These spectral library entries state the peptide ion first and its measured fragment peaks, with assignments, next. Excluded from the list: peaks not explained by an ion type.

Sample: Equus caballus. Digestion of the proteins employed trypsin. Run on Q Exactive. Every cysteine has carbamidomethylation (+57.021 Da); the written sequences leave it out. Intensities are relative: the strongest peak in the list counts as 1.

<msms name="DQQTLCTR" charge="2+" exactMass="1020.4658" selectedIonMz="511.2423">
<masses>175.120 244.094 436.199 549.283 650.333 778.391</masses>
<heights>0.528 0.658 0.621 0.595 1.000 0.730</heights>
<annotation>"y1" "b2" "y3" "y4" "y5" "y6"</annotation>
</msms>
How sure: very high

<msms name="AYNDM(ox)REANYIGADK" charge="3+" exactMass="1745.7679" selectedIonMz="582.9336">
<masses>101.072 129.066 129.103 130.087 136.076 143.119 147.113 171.114 207.114 235.108 244.130 245.115 250.119 262.141 278.115 333.178 357.178 390.200 503.285 610.309 642.310 666.350 724.844 725.346 756.844 757.340</masses>
<heights>0.025 0.019 0.194 0.100 1.000 0.172 0.159 0.030 0.394 0.047 0.041 0.015 0.016 0.118 0.022 0.041 0.029 0.183 0.038 0.057 0.020 0.020 0.073 0.080 0.034 0.037</heights>
<annotation>"int GA-CO" "int GA" "y1-H2O" "y1-NH3" "immonium Y" "int IG-CO" "y1" "int IG" "a2" "b2" "y2-H2O" "y2-NH3" "int YN-CO" "y2" "int YN" "y3" "int IGAD" "y4" "y5" "y11-CH4SO(2+)" "y11(2+)" "y6" "y13-CH4SO(2+)" "y13-CH4SO(2+) isotope" "y13(2+)" "y13(2+) isotope"</annotation>
</msms>
How sure: very high